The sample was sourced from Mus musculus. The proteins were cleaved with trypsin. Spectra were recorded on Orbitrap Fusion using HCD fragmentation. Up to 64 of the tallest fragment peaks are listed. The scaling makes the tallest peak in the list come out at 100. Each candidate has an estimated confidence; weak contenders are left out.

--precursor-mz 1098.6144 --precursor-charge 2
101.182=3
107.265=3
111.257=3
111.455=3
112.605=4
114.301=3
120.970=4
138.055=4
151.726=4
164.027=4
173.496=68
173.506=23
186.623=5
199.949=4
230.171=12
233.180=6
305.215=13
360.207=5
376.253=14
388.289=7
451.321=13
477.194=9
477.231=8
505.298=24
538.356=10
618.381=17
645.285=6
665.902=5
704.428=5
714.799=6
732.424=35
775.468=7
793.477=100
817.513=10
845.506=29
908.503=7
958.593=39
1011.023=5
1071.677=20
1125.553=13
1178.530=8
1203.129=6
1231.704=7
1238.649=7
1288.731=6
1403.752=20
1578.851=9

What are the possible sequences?
[TMTpro]-AEINILLC[Carbamidomethyl]GDPGTSK[TMTpro]
Assignment confidence: 0.99

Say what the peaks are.
793.477 is y5 | 958.593 is b6 | 732.424 is b4 | 845.506 is b5 | 505.298 is b2 | 1403.752 is b10 | 1071.677 is b7 | 618.381 is b3 | 376.253 is b1 | 305.215 is intact tag | 451.321 is y1 | 1125.553 is y8 | 817.513 is a5 | 538.356 is y2 | 1578.851 is y12 | 1231.704 is b8 | 775.468 is y5-18 | 908.503 is y6 | 1238.649 is y9 | 1288.731 is b9 | 704.428 is a4

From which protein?
DNA replication licensing factor MCM4 (Mcm4, P49717), residues 501 to 515.

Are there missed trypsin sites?
Missed cleavages: none.

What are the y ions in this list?
y1, y2, y5, y6, y8, y9 and y12.

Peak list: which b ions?
b1, b2, b3, b4, b5, b6, b7, b8, b9 and b10.